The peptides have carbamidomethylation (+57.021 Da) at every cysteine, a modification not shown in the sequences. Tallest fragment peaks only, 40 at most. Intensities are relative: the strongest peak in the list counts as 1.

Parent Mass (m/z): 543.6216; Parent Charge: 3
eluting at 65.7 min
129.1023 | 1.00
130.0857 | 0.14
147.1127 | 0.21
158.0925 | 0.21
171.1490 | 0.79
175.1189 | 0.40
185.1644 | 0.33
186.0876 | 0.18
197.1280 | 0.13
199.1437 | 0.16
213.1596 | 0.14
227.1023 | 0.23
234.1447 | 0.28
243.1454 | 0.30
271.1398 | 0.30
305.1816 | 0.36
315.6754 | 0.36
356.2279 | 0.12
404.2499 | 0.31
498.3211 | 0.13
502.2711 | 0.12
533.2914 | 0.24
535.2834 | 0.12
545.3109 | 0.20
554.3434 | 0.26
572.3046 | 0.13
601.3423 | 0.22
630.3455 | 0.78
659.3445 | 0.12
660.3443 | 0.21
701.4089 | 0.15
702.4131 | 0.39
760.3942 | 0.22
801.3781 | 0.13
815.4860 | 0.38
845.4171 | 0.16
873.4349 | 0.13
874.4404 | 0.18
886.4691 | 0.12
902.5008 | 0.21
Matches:
  VVKLNTDDNPEVASK | near certain
Modifications: none
Monoisotopic mass: 1627.8417 Da
Precursor error: +0.8 ppm
Explained intensity: 45%
Backbone bonds with an ion: 7 of 14
Observed mass: 1627.843 Da
Fragment assignments: y1-H2O+ (129.1023) | a2+ (171.1490) | y6+ (630.3455) | y3+ (305.1816) | y6++ (315.6754) | y4+ (404.2499) | y2+ (234.1447) | y5+ (533.2914) | y1+ (147.1127) | b2+ (199.1437) | y1-NH3+ (130.0857) | KLN internal (356.2279)

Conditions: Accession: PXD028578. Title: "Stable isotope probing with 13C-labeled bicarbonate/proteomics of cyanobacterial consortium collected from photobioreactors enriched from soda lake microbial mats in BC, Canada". The sample: organism: cyanobacterial consortium (Candidatus Phormidium alkaliphilum with heterotrophic bacteria); material: cell pellet; treatment: 13C-bicarbonate (2% 13C); setting: stirred photobioreactor, 16:8 h light:dark. The proteins had been digested by trypsin. For these measurements the instrument was Q Exactive and fragmentation was done by HCD.